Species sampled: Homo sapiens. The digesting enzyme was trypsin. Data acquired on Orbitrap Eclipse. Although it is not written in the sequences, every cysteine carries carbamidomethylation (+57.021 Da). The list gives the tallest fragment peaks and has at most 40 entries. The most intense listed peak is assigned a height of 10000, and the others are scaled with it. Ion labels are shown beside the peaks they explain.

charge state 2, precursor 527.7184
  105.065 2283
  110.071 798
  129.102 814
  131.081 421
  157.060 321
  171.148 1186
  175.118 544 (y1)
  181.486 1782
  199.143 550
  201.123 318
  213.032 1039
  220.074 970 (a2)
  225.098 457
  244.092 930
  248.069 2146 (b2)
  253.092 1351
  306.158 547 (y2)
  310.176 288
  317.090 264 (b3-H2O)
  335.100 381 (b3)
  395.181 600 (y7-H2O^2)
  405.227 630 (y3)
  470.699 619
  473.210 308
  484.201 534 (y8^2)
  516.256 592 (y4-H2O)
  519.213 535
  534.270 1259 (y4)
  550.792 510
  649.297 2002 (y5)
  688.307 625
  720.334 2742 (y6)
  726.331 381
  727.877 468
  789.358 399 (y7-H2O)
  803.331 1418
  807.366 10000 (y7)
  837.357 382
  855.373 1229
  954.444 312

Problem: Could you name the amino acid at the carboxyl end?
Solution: Arginine, i.e. R.

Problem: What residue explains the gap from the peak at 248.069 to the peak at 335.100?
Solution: Peak-to-peak difference 87.031; matches serine (S), residue mass 87.032.

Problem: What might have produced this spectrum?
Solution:
1. SCSADEVMR: 0.99

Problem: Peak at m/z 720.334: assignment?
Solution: The peak at m/z 720.334 is assigned to y6, which represents the last 6 residues (ADEVMR), charge 1+.

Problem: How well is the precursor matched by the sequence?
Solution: That is an error of +0.3 ppm, since the calculated m/z is 527.7182.

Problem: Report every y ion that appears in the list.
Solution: y1, y2, y3, y4, y5, y6, y7 and y8.